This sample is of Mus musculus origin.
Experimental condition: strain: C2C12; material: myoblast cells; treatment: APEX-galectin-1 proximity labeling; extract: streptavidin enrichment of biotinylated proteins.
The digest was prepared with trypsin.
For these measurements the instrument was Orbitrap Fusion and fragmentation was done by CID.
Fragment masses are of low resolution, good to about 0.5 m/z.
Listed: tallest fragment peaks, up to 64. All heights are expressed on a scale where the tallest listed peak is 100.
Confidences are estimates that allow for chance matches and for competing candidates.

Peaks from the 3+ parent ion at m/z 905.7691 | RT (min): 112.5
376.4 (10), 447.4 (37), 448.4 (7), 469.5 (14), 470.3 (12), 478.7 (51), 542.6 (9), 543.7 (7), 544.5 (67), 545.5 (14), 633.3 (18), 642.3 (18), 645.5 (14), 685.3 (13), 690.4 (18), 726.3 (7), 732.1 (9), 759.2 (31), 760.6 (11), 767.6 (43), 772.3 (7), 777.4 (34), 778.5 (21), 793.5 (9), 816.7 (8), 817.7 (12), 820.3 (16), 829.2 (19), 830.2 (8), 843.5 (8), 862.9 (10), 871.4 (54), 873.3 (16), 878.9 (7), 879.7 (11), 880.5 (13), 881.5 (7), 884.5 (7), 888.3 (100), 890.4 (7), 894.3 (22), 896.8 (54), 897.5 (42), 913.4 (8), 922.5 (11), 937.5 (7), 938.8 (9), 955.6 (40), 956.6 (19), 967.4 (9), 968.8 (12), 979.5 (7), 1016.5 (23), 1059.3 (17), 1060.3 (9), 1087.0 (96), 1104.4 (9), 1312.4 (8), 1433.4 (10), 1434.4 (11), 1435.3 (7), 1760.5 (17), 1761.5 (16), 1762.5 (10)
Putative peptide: VYC[Carbamidomethyl]DFSTGETC[Carbamidomethyl]IQAQPVNTPAK[TMT6plex] (0.99)
Modifications: carbamidomethylation on C3, carbamidomethylation on C11 and a TMT 6/10/11-plex tag on K22 | Precursor mass error: -1.0 ppm | Matched intensity: 32% | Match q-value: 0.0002 | From protein: Collagen alpha-2(I) chain (Col1a2, Q01149) | Order not fixed by the main ion series: V1-F5, S6-T7, G8-E9, T10-I12, Q13-A14, P16-V17
What each peak is:
| m/z | ion |
|---|---|
| 376.4 | y1+ |
| 447.4 | y2+ |
| 448.4 | y2+ 13C |
| 544.5 | y3+ |
| 545.5 | y3+ 13C |
| 645.5 | y4+ |
| 685.3 | b5+ |
| 759.2 | y5+ |
| 816.7 | b14++ |
| 829.2 | y13++ |
| 873.3 | b7+ |
| 884.5 | y14-H2O++ |
| 937.5 | y7-H2O+ |
| 955.6 | y7+ |
| 956.6 | y7+ 13C |
| 1016.5 | y17++ |
| 1059.3 | b9+ |
| 1060.3 | b9+ 13C |
| 1433.4 | b12+ |
| 1760.5 | b15+ |
| 1761.5 | b15+ 13C |